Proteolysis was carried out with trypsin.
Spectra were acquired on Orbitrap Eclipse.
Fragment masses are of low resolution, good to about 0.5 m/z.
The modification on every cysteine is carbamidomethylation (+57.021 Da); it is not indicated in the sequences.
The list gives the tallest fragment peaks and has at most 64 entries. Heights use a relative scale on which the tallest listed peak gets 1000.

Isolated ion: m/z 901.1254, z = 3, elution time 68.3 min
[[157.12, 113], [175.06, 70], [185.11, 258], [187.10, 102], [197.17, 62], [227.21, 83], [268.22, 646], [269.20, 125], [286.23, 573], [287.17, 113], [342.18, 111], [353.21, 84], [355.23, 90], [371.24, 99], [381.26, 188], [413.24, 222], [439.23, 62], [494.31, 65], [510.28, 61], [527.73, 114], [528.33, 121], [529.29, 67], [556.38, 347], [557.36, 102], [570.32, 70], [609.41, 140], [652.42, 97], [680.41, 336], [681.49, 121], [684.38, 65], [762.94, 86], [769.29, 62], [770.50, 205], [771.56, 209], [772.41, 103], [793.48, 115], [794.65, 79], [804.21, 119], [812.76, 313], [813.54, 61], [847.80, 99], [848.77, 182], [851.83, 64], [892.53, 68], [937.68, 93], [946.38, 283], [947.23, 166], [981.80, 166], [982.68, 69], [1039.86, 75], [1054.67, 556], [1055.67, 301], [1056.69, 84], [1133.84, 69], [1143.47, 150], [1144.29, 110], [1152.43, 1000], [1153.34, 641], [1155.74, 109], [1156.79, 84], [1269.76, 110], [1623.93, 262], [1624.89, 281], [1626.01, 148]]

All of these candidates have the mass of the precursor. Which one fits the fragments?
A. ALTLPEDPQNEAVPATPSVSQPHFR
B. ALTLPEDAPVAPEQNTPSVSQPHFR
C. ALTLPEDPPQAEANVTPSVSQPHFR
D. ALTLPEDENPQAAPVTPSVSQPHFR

B, sequence ALTLPEDAPVAPEQNTPSVSQPHFR.

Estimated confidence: firm
What each peak is: y(1)-H2O or a(2) = 157.12, y(1) = 175.06, b(2) = 185.11, b(3)-H2O = 268.22, b(3) = 286.23, b(4)-H2O = 381.26, y(4) = 556.38, y(4) M+1 = 557.36, y(5) = 684.38, y(6) = 771.56, y(6) M+1 = 772.41, b(8)-H2O = 793.48, y(14)++ = 812.76, y(17)++ = 946.38, y(18)++ = 981.80, y(9) = 1054.67, y(9) M+1 = 1055.67, y(21)++ = 1152.43, y(10) = 1155.74, y(10) M+1 = 1156.79, y(11) = 1269.76, y(14) = 1623.93, y(14) M+1 = 1624.89